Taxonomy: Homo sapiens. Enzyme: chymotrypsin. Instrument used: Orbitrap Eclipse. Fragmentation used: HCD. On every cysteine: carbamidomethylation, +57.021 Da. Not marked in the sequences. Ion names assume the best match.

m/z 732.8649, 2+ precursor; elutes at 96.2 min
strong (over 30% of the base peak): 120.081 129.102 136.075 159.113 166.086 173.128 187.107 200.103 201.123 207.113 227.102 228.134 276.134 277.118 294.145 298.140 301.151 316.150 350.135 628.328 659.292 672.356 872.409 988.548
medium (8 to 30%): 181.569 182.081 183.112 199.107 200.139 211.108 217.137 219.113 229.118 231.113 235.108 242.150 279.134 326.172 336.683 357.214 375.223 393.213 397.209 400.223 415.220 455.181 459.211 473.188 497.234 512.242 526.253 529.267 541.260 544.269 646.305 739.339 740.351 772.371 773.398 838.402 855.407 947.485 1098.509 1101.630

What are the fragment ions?
y1 at 166.09, y2 at 294.15, y3 at 393.21, b2 at 187.11, b3 at 316.15, b4 at 415.22, b6 at 659.29, b7 at 772.37, y2-H2O at 276.13, y2-NH3 at 277.12, b3-H2O at 298.14, b4-H2O at 397.21, b5-H2O at 526.25, b8-H2O at 855.41, a2 at 159.11, internal TAQ at 301.15, internal EN(+0.98)IT at 459.21, internal EVEN(+0.98) at 473.19, Imm-F at 120.08

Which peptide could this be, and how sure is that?
SVEVEN(+0.98)ITAQVQF (98%)

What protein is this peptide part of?
Transmembrane protein 106B (TMEM106B, Q9NUM4), residues 159 to 171.

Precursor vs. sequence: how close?
The error is +0.6 ppm relative to the theoretical m/z of 732.8645.